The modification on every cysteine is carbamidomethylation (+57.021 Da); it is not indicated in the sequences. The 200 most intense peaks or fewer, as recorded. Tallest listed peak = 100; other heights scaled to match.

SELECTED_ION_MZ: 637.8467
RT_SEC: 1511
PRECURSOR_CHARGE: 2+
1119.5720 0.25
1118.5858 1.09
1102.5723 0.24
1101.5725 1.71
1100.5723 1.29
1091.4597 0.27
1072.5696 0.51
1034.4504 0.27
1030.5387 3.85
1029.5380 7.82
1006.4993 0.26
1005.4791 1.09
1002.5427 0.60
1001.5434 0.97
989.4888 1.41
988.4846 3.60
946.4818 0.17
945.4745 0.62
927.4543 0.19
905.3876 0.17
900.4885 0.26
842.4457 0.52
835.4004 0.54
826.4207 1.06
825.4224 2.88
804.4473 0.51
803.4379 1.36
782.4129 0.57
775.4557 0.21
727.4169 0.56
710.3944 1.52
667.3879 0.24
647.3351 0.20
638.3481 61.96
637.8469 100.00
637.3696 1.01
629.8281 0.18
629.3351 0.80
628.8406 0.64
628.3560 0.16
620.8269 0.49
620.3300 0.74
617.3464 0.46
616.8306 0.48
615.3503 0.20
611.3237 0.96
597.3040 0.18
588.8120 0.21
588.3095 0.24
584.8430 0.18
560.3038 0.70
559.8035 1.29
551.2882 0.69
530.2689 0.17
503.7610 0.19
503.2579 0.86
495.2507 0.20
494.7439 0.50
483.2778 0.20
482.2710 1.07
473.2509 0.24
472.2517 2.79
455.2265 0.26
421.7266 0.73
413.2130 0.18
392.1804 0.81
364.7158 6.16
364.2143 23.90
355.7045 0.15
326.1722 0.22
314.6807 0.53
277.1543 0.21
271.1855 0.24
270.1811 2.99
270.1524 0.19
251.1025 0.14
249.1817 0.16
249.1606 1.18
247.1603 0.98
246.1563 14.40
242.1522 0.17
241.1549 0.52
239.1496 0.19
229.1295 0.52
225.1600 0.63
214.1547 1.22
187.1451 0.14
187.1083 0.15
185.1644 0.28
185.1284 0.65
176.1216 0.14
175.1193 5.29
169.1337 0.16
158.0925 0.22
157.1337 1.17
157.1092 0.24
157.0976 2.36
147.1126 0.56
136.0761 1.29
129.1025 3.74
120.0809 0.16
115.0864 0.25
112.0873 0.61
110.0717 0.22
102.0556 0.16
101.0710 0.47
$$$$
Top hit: GVLYDVRPEAR
Confidence: confident
Mods: none
Molecular formula: C56H91N17O17
Precursor error: +0.8 ppm
Matched intensity: 94%
Organism: Photorhabdus laumondii
Measured neutral mass: 1273.679 Da
Peak identities: 175.12 [y1], 246.16 [y2], 472.25 [y4], 628.36 [y5], 314.68 [y5++], 727.42 [y6], 364.21 [y6++], 842.45 [y7], 421.73 [y7++], 503.26 [y8++], 1118.59 [y9], 559.80 [y9++], 157.10 [b2], 270.18 [b3], 647.34 [b6], 803.44 [b7], 900.49 [b8], 1029.54 [b9], 1100.57 [b10], 157.11 [y1-H2O], 158.09 [y1-NH3], 229.13 [y2-NH3], 455.23 [y4-NH3], 611.32 [y5-NH3], 710.39 [y6-NH3], 355.70 [y6-NH3++], 825.42 [y7-NH3], 413.21 [y7-NH3++], 988.48 [y8-NH3], 494.74 [y8-NH3++], 1101.57 [y9-NH3], 551.29 [y9-NH3++], 530.27 [b5-H2O], 129.10 [a2], 775.46 [a7], 1001.54 [a9], 1072.57 [a10], 628.84 [p-H2O++], 629.34 [p-NH3++], 637.85 [p++], 249.16 [internal LY-CO], 277.15 [internal LY], 392.18 [internal LYD], 482.27 [internal VRPE], 102.06 [imm. E], 112.09 [imm. R-NH3], 136.08 [imm. Y], 176.12 [y1 isotope], 247.16 [y2 isotope], 271.19 [b3 isotope], 364.72 [y6++ isotope], 473.25 [y4 isotope], 483.28 [internal VRPE isotope], 495.25 [y8-NH3++ isotope], 503.76 [y8++ isotope], 560.30 [y9++ isotope], 629.83 [p-NH3++ isotope], 638.35 [p++ isotope], 804.45 [b7 isotope], 826.42 [y7-NH3 isotope], 989.49 [y8-NH3 isotope], 1002.54 [a9 isotope], 1030.54 [b9 isotope], 1102.57 [y9-NH3 isotope], 1119.57 [y9 isotope]

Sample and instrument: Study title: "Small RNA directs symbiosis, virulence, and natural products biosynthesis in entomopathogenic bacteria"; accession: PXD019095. Sample from Photorhabdus laumondii. The protein sample was treated with trypsin for digestion. Tandem mass spectra were obtained on Q Exactive.